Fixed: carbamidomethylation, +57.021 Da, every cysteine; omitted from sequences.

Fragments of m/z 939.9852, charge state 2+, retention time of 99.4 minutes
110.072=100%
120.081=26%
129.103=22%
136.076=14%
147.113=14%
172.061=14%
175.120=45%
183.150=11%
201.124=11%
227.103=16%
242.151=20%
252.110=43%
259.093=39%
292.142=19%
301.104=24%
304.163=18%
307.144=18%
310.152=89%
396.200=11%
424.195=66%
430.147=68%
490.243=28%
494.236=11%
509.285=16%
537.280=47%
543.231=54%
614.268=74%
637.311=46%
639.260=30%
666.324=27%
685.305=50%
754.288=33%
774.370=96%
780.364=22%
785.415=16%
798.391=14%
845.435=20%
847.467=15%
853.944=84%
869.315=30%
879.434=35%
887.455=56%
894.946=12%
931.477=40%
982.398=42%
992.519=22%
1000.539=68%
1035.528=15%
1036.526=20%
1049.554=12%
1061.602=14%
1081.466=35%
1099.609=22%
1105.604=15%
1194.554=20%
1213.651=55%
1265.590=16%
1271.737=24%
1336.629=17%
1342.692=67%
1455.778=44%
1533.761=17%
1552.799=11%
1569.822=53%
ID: TAHNLENVLIHFWER (prob. 99%)
Mass error: +1.2 ppm; Explained intensity: 62%; Source protein: E3 ubiquitin-protein ligase listerin (LTN1, O94822); Residues: 479-493; Measured neutral mass: 1877.956 Da
Explained peaks:
110.072=100% H immonium
120.081=26% F immonium
129.103=22% ?
136.076=14% ?
147.113=14% ?
172.061=14% ?
175.120=45% y1
183.150=11% ?
201.124=11% ?
227.103=16% ?
242.151=20% ?
252.110=43% int HN
259.093=39% ?
292.142=19% b3-H2O
301.104=24% ?
304.163=18% y2
307.144=18% ?
310.152=89% b3
396.200=11% a4
424.195=66% b4
430.147=68% ?
490.243=28% y3
494.236=11% int HNLE
509.285=16% a5
537.280=47% b5
543.231=54% ?
614.268=74% ?
637.311=46% y4
639.260=30% ?
666.324=27% b6
685.305=50% ?
754.288=33% ?
774.370=96% y5
780.364=22% b7
785.415=16% y12(2+)
798.391=14% ?
845.435=20% y13-NH3(2+)
847.467=15% ?
853.944=84% y13(2+)
869.315=30% ?
879.434=35% b8
887.455=56% y6
894.946=12% ?
931.477=40% precursor-NH3(2+)
982.398=42% ?
992.519=22% b9
1000.539=68% y7
1035.528=15% ?
1036.526=20% ?
1049.554=12% ?
1061.602=14% ?
1081.466=35% ?
1099.609=22% y8
1105.604=15% b10
1194.554=20% ?
1213.651=55% y9
1265.590=16% ?
1271.737=24% ?
1336.629=17% ?
1342.692=67% y10
1455.778=44% y11
1533.761=17% ?
1552.799=11% y12-NH3
1569.822=53% y12

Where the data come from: Organism of origin: Homo sapiens. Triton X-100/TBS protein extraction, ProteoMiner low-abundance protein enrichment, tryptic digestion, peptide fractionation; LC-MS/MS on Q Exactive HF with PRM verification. Sample conditions: material: bladder tissue; method: LC-MS/MS, Q Exactive HF. The proteins had been digested by trypsin. These are HCD spectra.